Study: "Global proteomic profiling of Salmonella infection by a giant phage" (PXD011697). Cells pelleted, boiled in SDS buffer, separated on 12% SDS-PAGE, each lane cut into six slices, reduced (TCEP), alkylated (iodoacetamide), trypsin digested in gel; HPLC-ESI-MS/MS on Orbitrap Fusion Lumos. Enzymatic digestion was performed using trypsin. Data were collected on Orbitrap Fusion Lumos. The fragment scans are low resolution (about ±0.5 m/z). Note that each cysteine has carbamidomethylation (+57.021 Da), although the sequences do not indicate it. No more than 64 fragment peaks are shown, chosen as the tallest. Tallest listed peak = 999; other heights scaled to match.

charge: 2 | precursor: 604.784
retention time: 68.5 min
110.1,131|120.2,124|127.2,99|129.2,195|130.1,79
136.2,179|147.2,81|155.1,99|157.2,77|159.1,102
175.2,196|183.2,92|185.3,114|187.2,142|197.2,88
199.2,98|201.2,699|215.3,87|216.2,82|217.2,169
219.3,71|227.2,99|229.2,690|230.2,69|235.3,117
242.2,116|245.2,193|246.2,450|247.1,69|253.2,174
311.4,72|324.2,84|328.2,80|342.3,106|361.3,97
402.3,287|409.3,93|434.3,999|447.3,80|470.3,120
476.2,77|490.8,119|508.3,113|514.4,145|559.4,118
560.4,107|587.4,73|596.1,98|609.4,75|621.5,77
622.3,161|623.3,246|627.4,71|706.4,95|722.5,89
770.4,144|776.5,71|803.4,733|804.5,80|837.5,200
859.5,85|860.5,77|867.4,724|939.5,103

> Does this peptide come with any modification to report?
Yep: oxidation on M5.

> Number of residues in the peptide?
The peptide has 10 residues.

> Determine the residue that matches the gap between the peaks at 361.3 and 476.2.
The peaks are 114.9 apart, matching aspartate (D) with residue mass 115.0.

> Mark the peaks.
175.2 = y1 +R; 246.2 = y2 +A; 361.3 = y3 +D; 476.2 = y4 +D; 623.3 = y5 +F; 770.4 = y6 +M(+15.99); 867.4 = y7 +P; 434.3 = y7^2; 490.8 = y8^2 +L; 229.2 = b2 +DL; 342.3 = b3 +L; 157.2 = y1-H2O; 324.2 = b3-H2O; 201.2 = a2; 596.1 = prec-H2O^2; 120.2 = Imm-F

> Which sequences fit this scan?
{"DLLPM(+15.99)FDDAR": "99%"}

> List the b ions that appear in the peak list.
b2 and b3.

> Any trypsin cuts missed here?
None.